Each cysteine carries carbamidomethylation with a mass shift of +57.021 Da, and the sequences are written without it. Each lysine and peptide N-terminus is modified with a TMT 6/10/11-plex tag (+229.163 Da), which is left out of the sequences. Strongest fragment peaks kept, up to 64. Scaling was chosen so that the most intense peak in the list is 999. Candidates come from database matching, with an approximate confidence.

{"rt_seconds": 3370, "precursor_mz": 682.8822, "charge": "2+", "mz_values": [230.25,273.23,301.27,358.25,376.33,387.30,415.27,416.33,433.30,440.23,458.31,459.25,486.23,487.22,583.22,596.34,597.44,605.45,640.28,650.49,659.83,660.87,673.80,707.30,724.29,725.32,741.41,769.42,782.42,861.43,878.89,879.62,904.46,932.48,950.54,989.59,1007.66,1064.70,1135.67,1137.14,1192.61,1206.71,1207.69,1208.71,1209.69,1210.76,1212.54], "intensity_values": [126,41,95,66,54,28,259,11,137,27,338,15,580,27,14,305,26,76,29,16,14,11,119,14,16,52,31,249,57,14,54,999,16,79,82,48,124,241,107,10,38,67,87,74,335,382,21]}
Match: AGGAPGEYGK - 99%
Molecular formula: C55[13C]8H99N13[15N]2O18; Monoisotopic mass: 1363.7502 Da; Precursor error: -0.2 ppm; Protein: RNA binding protein (PAPYR_1901, A0ABQ8UYD9); Organism: Paratrimastix pyriformis; Precursor neutral mass: 1363.750 Da; Specificity: one end was not made by the enzyme
Marked peaks:
273.23  a1
301.27  b1
376.33  y1
387.30  a3
415.27  b3
433.30  y2
440.23  y6++
458.31  a4
486.23  b4
487.22  b4 iso1
596.34  y3
597.44  y3 iso1
640.28  b6
673.80  p-H2O++
725.32  y4
741.41  a7
769.42  b7
782.42  y5
879.62  y6
950.54  y7
1007.66  y8
1064.70  y9

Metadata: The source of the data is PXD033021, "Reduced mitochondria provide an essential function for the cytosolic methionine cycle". The biological material was derived from Paratrimastix pyriformis. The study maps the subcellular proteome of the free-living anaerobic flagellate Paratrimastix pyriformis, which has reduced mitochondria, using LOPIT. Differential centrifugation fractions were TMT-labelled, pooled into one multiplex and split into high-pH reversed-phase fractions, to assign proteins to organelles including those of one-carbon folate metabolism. Conditions of this sample: material: cells; tmt channels: differential centrifugation subcellular fractions (LOPIT). The proteins had been digested by trypsin. Spectra from Orbitrap Fusion, fragmentation method CID. Fragments were measured at unit resolution, so match them within 0.5 m/z.